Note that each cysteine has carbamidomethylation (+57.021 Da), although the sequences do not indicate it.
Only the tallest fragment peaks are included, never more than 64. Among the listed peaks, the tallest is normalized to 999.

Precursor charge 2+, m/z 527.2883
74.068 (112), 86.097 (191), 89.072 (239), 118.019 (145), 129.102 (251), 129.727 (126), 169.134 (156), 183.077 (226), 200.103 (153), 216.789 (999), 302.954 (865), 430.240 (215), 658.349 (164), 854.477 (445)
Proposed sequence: AQPVLDPTGR, 90%
Molecular formula: C45H76N14O15 | Calculated mass: 1052.5615 Da | Matched intensity: 33% | Bond coverage: 3 of 9 | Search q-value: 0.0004 | Source protein: Regulator of telomere elongation helicase 1 (RTEL1, Q9NZ71) | Residues: 990-999 | Taxon: Homo sapiens | Observed mass: 1052.562 Da | Order not fixed by the main ion series: A1-Q2, P3-V4, L5-D6, P7-R10
Peaks accounted for: 86.097 -> immonium L/I; 183.077 -> b2-NH3+; 200.103 -> b2+; 430.240 -> y4+; 658.349 -> y6+; 854.477 -> y8+

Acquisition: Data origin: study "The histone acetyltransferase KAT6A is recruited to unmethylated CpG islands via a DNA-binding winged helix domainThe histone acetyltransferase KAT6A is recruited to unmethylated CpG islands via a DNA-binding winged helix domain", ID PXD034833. The sample comes from Homo sapiens. Experimental condition: strain: HEK293; material: cells; extract: FLAG immunoprecipitation. The digesting enzyme was trypsin. Recorded with HCD fragmentation (instrument: Q Exactive HF).